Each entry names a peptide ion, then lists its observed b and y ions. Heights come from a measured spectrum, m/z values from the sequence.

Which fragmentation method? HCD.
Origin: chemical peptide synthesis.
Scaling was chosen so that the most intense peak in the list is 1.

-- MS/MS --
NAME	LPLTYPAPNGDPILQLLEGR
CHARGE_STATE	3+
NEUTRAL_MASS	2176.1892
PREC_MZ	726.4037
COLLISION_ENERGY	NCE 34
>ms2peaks
175.119|0.21 = y1
211.144|0.43 = b2
232.140|0.32 = y2
294.179|0.11 = y5++
324.228|0.11 = b3
361.183|0.24 = y3
425.276|0.07 = b4
474.267|0.42 = y4
519.819|0.13 = y9++
587.351|0.51 = y5
588.339|0.31 = b5
715.410|0.72 = y6
756.429|0.29 = b7
828.494|1.00 = y7
941.578|0.16 = y8
1038.631|0.60 = y9
1139.573|0.58 = b11
1236.626|0.05 = b12
1349.710|0.11 = b13

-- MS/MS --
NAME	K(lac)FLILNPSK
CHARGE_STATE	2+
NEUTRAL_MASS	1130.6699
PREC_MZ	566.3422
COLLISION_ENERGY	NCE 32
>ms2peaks
147.113|0.61 = y1
234.145|0.14 = y2
331.198|1.00 = y3
348.192|0.89 = b2
445.241|0.42 = y4
461.276|0.61 = b3
558.325|0.65 = y5
574.360|0.12 = b4
671.409|0.35 = y6
687.444|0.04 = b5
784.493|0.95 = y7
801.487|0.03 = b6
931.561|0.23 = y8

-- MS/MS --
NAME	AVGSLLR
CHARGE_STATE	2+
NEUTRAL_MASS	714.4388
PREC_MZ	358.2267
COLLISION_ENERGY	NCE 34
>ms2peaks
171.113|0.01 = b2
175.119|1.00 = y1
228.134|0.15 = b3
288.203|0.29 = y2
315.166|0.17 = b4
401.287|0.66 = y3
428.250|0.04 = b5
488.319|0.02 = y4
545.341|0.01 = y5

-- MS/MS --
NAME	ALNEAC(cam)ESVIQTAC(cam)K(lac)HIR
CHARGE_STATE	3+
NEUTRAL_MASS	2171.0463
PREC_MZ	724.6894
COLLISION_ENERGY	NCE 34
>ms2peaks
175.119|1.00 = y1
185.128|0.71 = b2
288.203|0.61 = y2
299.171|0.41 = b3
425.262|0.42 = y3
428.214|0.20 = b4
499.251|0.06 = b5
625.378|0.34 = y4
994.470|0.14 = y16++
999.475|0.21 = b17++
1387.652|0.19 = b13

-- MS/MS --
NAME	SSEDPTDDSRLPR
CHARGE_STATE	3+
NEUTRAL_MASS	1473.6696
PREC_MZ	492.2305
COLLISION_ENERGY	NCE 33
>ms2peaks
175.071|0.09 = b2
175.119|0.14 = y1
272.172|0.04 = y2
314.698|0.23 = y5++
372.212|0.08 = y6++
385.256|0.02 = y3
419.141|0.01 = b4
429.725|0.03 = y7++
480.249|0.06 = y8++
528.775|1.00 = y9++
586.289|0.16 = y10++
628.389|0.02 = y5
650.810|0.14 = y11++
694.326|0.05 = y12++

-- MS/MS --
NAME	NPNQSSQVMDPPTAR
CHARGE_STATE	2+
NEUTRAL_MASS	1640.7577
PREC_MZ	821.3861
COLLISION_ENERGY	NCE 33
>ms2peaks
175.119|0.08 = y1
212.103|0.08 = b2
246.156|0.01 = y2
326.146|0.02 = b3
444.257|0.02 = y4
454.204|0.03 = b4
541.309|1.00 = y5
656.336|0.02 = y6
787.377|0.02 = y7
886.445|0.04 = y8
1014.504|0.03 = y9
1101.536|0.04 = y10
1188.568|0.08 = y11
1316.626|0.03 = y12

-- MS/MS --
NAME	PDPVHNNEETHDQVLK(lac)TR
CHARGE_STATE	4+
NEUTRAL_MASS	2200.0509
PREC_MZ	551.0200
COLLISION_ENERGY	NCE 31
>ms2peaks
175.119|0.24 = y1
197.127|0.08 = y4+++
213.087|0.97 = b2
230.150|0.09 = y5+++
273.637|0.15 = b5++
276.167|0.12 = y2
295.187|0.06 = y4++
310.140|0.06 = b3
330.659|0.09 = b6++
344.721|0.01 = y5++
387.680|0.05 = b7++
408.751|0.03 = y6++
409.208|0.09 = b4
452.201|0.06 = b8++
462.529|0.15 = b12+++
476.283|0.29 = y3
505.215|0.13 = b13+++
516.723|0.03 = b9++
534.793|0.20 = y8++
546.267|0.10 = b5
567.247|0.02 = b10++
585.317|0.24 = y9++
589.367|0.56 = y4
598.291|0.44 = y14+++
631.313|0.26 = y15+++
649.839|0.06 = y10++
660.310|0.05 = b6
663.664|1.00 = y16+++
688.435|0.28 = y5
693.289|0.15 = b12++
702.007|0.30 = y17+++
714.360|0.02 = y11++
757.319|0.06 = b13++
771.381|0.10 = y12++
774.353|0.01 = b7
806.853|0.04 = b14++
816.494|0.15 = y6
828.403|0.36 = y13++
896.932|0.38 = y14++
903.396|0.02 = b8
931.521|0.20 = y7
946.466|0.35 = y15++
1068.580|0.01 = y8
1133.486|0.02 = b10
1169.627|0.01 = y9
1298.670|0.01 = y10
1427.713|0.01 = y11